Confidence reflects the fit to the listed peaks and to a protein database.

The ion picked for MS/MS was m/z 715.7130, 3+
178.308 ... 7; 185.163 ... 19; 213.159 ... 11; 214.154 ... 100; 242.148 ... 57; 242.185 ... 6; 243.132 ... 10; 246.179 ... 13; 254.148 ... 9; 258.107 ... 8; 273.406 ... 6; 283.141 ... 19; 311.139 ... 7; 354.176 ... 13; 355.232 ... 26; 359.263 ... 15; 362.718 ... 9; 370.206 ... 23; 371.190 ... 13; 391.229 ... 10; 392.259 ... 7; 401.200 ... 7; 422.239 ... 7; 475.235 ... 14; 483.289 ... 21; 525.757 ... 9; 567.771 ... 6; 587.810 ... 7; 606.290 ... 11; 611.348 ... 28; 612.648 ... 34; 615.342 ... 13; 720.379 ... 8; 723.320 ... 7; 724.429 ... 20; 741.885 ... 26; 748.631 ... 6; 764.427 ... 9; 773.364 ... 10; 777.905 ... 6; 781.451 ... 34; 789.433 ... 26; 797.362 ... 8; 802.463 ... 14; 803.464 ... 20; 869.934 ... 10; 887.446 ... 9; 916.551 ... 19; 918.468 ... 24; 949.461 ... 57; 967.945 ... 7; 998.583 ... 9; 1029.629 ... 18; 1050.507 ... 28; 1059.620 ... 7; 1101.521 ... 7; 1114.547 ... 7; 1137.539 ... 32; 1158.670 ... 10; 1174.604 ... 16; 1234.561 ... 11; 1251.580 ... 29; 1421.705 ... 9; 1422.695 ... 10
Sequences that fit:
1. (cam)-AILQQLGLNSTC(cam)DDSILVK, 70%
Precursor neutral mass: 2144.117 Da
Fragment matches: 185.163 [int LV-CO], 213.159 [int LV], 214.154 [a2], 242.148 [b2], 246.179 [y2], 355.232 [b3], 359.263 [y3], 370.206 [int LQQ], 475.235 [y8 2+], 483.289 [b4], 525.757 [y9 2+], 611.348 [b5], 724.429 [b6], 764.427 [b7-NH3], 781.451 [b7], 789.433 [y7], 949.461 [y8], 1050.507 [y9], 1137.539 [y10], 1234.561 [y11-NH3], 1251.580 [y11]

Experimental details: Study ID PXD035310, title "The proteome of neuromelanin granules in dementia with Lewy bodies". This sample is of Homo sapiens origin. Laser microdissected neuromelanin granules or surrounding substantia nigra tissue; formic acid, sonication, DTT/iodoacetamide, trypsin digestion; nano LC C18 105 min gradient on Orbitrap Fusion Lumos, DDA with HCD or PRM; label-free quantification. Protease used: trypsin. The fragmentation method was HCD, and the measurements were made on Orbitrap Fusion Lumos.